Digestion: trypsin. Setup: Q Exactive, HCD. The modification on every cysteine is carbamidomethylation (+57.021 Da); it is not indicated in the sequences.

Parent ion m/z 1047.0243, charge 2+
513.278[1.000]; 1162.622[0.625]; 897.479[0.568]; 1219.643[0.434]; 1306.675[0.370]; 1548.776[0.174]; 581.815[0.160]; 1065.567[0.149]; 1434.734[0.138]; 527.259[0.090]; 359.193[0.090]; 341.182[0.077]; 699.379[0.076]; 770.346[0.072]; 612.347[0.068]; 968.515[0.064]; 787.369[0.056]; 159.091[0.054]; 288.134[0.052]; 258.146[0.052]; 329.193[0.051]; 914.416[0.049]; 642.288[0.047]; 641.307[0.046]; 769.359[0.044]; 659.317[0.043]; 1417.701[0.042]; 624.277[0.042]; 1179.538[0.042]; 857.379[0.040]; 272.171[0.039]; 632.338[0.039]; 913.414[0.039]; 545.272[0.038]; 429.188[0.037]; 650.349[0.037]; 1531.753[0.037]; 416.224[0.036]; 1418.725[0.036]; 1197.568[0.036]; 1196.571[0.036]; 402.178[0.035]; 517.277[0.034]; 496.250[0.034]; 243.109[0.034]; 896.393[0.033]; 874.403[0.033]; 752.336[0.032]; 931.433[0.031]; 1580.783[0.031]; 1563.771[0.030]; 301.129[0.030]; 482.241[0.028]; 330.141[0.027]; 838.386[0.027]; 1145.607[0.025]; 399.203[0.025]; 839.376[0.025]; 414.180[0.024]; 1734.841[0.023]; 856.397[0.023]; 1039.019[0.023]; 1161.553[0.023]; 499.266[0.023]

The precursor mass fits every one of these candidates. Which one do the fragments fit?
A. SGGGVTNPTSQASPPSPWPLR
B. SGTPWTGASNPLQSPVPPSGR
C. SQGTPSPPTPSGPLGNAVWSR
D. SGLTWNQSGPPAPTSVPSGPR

(D)
Matched b and y ions stand at 0 for A, 4 for B, 0 for C and 24 for D.

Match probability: 99%
Peak annotations:
  513.278 y5
  1162.622 y12
  897.479 y9
  1219.643 y13
  1306.675 y14
  1548.776 y16
  581.815 y12^2+
  1065.567 y11
  1434.734 y15
  527.259 b5-H2O
  359.193 b4
  341.182 b4-H2O
  699.379 y7
  770.346 b7-NH3
  612.347 y6
  968.515 y10
  787.369 b7
  159.091 immonium W
  288.134 internal-TW
  258.146 b3
  329.193 y3
  642.288 b6-NH3
  641.307 b6-H2O
  769.359 b7-H2O
  659.317 b6
  1417.701 y15-NH3
  1179.538 b12-NH3
  857.379 b8-NH3
  272.171 y2
  913.414 b9-H2O
  545.272 b5
  429.188 internal-WNQ
  1531.753 y16-NH3
  416.224 y4
  1197.568 b12 iso1
  1196.571 b12
  402.178 internal-TWN
  517.277 a5
  496.250 y5-NH3
  243.109 internal-NQ
  874.403 b8
  931.433 b9
  1580.783 b16
  301.129 internal-WN
  330.141 internal-NQS
  399.203 y4-NH3
  856.397 b8-H2O